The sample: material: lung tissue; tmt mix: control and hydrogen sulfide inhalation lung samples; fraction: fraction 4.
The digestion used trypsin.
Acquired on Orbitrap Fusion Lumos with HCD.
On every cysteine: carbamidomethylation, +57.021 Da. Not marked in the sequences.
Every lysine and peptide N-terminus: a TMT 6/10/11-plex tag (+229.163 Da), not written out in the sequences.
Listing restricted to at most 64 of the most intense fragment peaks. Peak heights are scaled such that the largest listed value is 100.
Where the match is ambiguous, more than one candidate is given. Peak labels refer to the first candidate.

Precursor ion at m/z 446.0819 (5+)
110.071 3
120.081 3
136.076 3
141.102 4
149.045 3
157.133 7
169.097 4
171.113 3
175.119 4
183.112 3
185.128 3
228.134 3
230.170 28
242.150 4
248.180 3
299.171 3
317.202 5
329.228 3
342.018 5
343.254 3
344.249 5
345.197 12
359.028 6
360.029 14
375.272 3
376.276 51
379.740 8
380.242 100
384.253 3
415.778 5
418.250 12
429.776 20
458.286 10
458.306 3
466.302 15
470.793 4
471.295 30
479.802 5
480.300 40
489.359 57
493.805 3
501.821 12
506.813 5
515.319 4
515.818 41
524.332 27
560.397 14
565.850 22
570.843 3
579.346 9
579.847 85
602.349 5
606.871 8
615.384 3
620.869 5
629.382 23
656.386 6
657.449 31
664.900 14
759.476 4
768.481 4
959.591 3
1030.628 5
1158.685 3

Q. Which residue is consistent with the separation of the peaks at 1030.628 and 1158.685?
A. The residue mass of glutamine (Q) is 128.059, which matches the gap of 128.057.

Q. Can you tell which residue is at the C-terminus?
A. Lysine, symbol K.

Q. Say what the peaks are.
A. y1 +K (376.28); y2 +L (489.36); y3 +A (560.40); y4 +P (657.45); y4^2 (329.23); b3 +KGD (759.48); b3^2 (380.24); b4^2 +V (429.78); b5 +T (959.59); b5^2 (480.30); b6 +A (1030.63); b6^2 (515.82); b7 +Q (1158.69); b7^2 (579.85); b8^2 +V (629.38); b9^2 +A (664.90); y5-NH3 (768.48); b5-H2O^2 (471.30); b6-H2O^2 (506.81); b7-H2O^2 (570.84); b8-NH3^2 (620.87); b9-NH3^2 (656.39); int. PA-CO (141.10); int. AL-CO (157.13); int. PA (169.10); int. VA (171.11); int. AL (185.13); int. QV (228.13); int. LQ (242.15); int. AQV (299.17); tag ion (230.17)

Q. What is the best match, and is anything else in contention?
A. {"KGDVTAQVALQPALK": "99%"}

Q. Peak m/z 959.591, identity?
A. You are looking at b5 at m/z 959.591, which corresponds to the first 5 residues (KGDVT), charge 1+.